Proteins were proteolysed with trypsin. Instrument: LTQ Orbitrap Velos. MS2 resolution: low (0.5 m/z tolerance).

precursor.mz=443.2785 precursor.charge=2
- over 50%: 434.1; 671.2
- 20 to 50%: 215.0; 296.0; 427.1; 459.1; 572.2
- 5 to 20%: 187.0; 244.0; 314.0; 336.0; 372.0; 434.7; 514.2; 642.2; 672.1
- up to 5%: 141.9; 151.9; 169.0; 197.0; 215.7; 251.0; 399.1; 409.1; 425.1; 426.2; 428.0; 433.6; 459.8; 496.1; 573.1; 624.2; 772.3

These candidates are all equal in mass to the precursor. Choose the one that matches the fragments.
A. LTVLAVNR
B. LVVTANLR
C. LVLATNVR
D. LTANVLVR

LTVLAVNR, listed as A. Matched b and y fragment ions: 8 for A, 1 for B, 1 for C and 5 for D.

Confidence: fairly confident
Fragment matches:
ion	m/z
a2	187.0
b2-H2O	197.0
b2	215.0
b3-H2O	296.0
b3	314.0
y6++	336.0
a4	399.1
b4-H2O	409.1
b4	427.1
b4 iso1	428.0
precursor-H2O++	434.1
y4	459.1
y5	572.2
y5 iso1	573.1
y6	671.2
y6 iso1	672.1
y7	772.3